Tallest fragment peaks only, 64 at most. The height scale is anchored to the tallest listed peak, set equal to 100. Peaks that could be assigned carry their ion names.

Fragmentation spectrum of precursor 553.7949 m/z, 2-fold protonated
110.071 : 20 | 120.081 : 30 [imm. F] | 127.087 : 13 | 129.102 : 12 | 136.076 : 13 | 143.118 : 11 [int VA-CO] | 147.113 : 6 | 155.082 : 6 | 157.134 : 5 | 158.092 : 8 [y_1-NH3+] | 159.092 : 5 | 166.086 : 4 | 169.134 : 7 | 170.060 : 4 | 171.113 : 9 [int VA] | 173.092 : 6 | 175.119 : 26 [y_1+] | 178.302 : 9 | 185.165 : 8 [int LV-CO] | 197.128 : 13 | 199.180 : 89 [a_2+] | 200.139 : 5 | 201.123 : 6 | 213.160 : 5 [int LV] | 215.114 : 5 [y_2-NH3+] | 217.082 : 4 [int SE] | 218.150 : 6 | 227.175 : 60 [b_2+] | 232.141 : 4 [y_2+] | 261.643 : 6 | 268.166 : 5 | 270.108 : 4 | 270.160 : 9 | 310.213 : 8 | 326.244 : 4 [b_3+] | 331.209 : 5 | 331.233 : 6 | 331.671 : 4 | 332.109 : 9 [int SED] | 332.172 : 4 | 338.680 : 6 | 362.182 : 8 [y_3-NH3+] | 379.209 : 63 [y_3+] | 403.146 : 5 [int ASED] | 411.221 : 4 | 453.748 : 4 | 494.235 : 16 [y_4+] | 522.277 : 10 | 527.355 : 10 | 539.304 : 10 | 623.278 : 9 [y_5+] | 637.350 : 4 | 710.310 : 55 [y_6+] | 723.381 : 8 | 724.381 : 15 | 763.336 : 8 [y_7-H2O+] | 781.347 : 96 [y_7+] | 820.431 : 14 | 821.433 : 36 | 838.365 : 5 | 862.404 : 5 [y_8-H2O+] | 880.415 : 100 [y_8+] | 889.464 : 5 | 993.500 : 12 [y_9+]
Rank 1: LLVASEDFGR (almost certain)
PTMs: none
Calculated monoisotopic mass: 1105.5768 Da
Precursor mass error: -1.4 ppm
Cleavages seen: 9 of 9
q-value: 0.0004
Protein: Spectrin alpha chain (O3P69_001268, A0AAW0UPI8)
Organism: Scylla paramamosain
Order taken from the database: none

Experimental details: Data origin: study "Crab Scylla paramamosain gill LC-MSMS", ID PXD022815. The material is from Scylla paramamosain. Digested with trypsin. Spectra were recorded on Orbitrap Fusion Lumos using HCD fragmentation.